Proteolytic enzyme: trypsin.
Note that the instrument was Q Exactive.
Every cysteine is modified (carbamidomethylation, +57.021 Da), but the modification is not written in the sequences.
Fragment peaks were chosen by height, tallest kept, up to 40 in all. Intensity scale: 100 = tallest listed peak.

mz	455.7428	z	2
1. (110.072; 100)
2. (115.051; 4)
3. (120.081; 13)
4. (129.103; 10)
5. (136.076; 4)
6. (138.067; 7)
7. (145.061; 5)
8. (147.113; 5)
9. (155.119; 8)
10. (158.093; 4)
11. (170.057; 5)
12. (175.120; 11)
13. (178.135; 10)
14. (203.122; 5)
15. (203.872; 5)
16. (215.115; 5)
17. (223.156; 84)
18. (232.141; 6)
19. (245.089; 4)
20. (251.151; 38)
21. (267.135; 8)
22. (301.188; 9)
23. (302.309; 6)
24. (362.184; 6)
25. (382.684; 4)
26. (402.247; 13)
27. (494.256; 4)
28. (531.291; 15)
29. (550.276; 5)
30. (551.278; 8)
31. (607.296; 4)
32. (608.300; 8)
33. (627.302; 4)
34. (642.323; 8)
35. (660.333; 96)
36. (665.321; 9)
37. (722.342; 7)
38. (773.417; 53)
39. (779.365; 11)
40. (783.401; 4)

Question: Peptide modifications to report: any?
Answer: No, there is none to report.

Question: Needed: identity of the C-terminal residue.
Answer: Arginine, i.e. R.

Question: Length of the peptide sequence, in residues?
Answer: It contains 8 residues.

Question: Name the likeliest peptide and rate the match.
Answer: HIEEGLGR, probability 99%

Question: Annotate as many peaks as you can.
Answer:
  110.072 imm(H)
  158.093 y(1)-NH3
  175.120 y(1)
  215.115 y(2)-NH3
  223.156 a(2)
  232.141 y(2)
  251.151 b(2)
  362.184 b(3)-H2O
  402.247 y(4)
  531.291 y(5)
  642.323 y(6)-H2O
  660.333 y(6)
  773.417 y(7)

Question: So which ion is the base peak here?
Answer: Peak m/z 110.072 -> imm(H): the immonium ion of histidine.